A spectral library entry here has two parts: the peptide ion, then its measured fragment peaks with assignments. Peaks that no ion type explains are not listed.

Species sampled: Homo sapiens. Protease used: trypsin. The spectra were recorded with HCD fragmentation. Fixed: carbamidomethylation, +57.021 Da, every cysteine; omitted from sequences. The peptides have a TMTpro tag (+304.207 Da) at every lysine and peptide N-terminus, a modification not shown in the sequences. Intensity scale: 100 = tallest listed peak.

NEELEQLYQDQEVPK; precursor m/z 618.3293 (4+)
136.076(32.74) [Y immonium]
240.098(7.40) [internal EQ-18]
244.093(12.45) [internal QD]
258.108(11.02) [internal EQ]
274.691(31.76) [y2^2+]
292.129(7.16) [internal YQ]
305.215(19.84) [whole tag]
419.259(10.35) [b1]
451.321(42.19) [y1]
548.303(12.63) [b2]
548.374(100.00) [y2]
677.343(57.23) [b3]
790.427(27.39) [b4]
919.463(19.29) [b5]
1047.529(23.58) [b6]
1160.613(12.34) [b7]
Probability correct: 99%

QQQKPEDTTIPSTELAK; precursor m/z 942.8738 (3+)
305.215(13.20) [whole tag]
415.183(8.61) [internal PSTE]
433.274(14.43) [b1]
451.322(40.38) [y1]
522.358(34.84) [y2]
525.311(5.66) [y7^2+]
561.351(34.59) [b4^2+]
635.442(20.09) [y3]
674.399(6.24) [b6^2+]
731.912(31.52) [b7^2+]
764.486(12.37) [y4]
782.436(11.51) [b8^2+]
823.955(28.08) [b9-18^2+]
832.959(49.51) [b9^2+]
865.532(10.22) [y5]
880.499(12.29) [b10-18^2+]
889.500(20.37) [b10^2+]
952.566(9.24) [y6]
1031.609(6.06) [y7-18]
1049.616(100.00) [y7]
1121.694(19.20) [b4]
1705.924(6.38) [y13]
Probability correct: 99%

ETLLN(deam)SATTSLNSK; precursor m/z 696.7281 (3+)
229.118(11.04) [internal LN(deam)]
305.215(7.24) [whole tag]
434.258(11.40) [b1]
451.321(31.49) [y1]
535.305(25.37) [b2]
538.353(39.97) [y2]
620.395(5.56) [a3]
630.383(5.93) [b3-18]
634.384(5.28) [y3-18]
635.372(18.87) [y3-17]
648.389(100.00) [b3]
652.395(57.52) [y3]
748.453(6.13) [y4-17]
761.473(36.72) [b4]
765.479(16.19) [y4]
835.486(5.06) [y5-17]
852.511(14.18) [y5]
876.500(43.80) [b5]
945.521(18.71) [b6-18]
953.558(6.35) [y6]
963.532(22.67) [b6]
1016.559(8.21) [b7-18]
1034.569(17.74) [b7]
1117.606(4.98) [b8-18]
Probability correct: 99%

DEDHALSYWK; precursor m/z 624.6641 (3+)
110.071(98.58) [H immonium]
136.075(7.59) [Y immonium]
159.091(6.23) [W immonium]
305.215(11.85) [whole tag]
392.184(9.56) [b4-18^2+]
401.188(100.00) [b4^2+]
420.243(8.96) [b1]
436.706(45.31) [b5^2+]
451.320(40.38) [y1]
493.250(7.76) [b6^2+]
527.760(20.63) [b7-18^2+]
536.764(7.23) [b7^2+]
549.279(5.65) [b2]
637.398(30.88) [y2]
664.309(95.21) [b3]
773.378(3.44) [a4]
800.461(10.14) [y3]
801.368(7.76) [b4]
887.494(16.85) [y4]
1000.577(7.31) [y5]
Probability correct: 99%